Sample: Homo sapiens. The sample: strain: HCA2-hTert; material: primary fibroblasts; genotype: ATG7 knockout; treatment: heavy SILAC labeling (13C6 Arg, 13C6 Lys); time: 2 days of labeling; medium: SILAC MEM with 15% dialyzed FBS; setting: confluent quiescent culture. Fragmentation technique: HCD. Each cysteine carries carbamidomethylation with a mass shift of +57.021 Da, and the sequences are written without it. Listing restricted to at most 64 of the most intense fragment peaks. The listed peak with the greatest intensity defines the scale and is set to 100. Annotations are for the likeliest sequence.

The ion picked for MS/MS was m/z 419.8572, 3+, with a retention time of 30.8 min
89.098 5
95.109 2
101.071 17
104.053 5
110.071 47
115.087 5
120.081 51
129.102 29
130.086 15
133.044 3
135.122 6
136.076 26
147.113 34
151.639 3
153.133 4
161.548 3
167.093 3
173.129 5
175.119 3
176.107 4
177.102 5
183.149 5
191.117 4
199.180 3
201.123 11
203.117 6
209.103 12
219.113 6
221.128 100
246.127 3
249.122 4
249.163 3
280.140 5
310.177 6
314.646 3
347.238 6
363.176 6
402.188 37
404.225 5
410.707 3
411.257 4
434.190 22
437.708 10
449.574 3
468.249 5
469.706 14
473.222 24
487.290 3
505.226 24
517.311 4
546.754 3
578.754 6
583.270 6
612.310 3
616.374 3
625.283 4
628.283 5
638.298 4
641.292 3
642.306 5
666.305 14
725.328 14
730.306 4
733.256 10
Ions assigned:
m/z 147.11: y1 +K
m/z 310.18: y2 +Y
m/z 468.25: y4 +GT
m/z 583.27: y5 +D
m/z 730.31: y6 +M[+15.9949]
m/z 434.19: y7^2 +H
m/z 469.71: y8^2 +A
m/z 505.23: y9^2 +A
m/z 578.75: y10^2 +F
m/z 249.12: b2 +TF
m/z 129.10: y1-H2O
m/z 130.09: y1-NH3
m/z 666.31: y6-CH4SO
m/z 402.19: y7-CH4SO^2
m/z 437.71: y8-CH4SO^2
m/z 473.22: y9-CH4SO^2
m/z 221.13: a2
m/z 191.12: internal FA-CO
m/z 209.10: internal AH
m/z 219.11: internal FA
m/z 280.14: internal AAH
m/z 104.05: Imm-M
m/z 110.07: Imm-H
m/z 120.08: Imm-F
m/z 136.08: Imm-Y
Interpretation: TFAAHM[+15.9949]DGTYK (99%)
Mods: oxidation on M6 | Chemical formula: C55H80N14O18S | Monoisotopic mass: 1256.5496 Da | Precursor mass error: +0.2 ppm | Backbone bonds with an ion: 9 of 10 | Protein: Transmembrane emp24 domain-containing protein 2 (TMED2, Q15363) | Stretches of unproven order: G8-T9